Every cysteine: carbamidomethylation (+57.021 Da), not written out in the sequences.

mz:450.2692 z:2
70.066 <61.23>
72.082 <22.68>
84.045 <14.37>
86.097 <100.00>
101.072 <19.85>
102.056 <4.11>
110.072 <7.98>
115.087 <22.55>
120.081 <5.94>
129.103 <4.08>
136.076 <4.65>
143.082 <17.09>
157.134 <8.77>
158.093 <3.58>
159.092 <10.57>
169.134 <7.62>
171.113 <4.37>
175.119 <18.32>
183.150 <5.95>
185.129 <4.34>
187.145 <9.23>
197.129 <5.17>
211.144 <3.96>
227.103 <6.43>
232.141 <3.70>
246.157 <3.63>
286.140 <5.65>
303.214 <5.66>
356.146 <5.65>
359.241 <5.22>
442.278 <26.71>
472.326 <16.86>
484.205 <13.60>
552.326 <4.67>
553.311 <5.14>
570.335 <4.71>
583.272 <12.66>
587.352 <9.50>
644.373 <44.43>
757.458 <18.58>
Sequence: AALGDLLAR - almost certain
Modified residues: none | Chemical formula: C39H70N12O12 | Explained intensity: 51% | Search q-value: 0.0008 | Source protein: Tyrocidine synthase 3 (tycC3, A0ABY3YY77) | Residues: 2092-2100 | Species: Streptomyces rimosus | Neutral mass: 898.524 Da
Explained peaks:
86.097	immonium L/I
115.087	a2
143.082	b2
157.134	int AL-CO
158.093	y1-NH3
171.113	int LG
175.119	y1
185.129	int AL
246.157	y2
286.140	int LGD
359.241	y3
472.326	y4
587.352	y5
644.373	y6
757.458	y7

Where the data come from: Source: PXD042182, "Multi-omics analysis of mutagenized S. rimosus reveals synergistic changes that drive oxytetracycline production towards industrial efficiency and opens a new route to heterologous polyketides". The sample derives from Streptomyces rimosus subsp. rimosus. Sample details: material: cells. Enzyme: trypsin. The instrument was Q Exactive HF. Peaks come from MaxQuant's processed lists, in which most multiply charged fragments are given as 1+.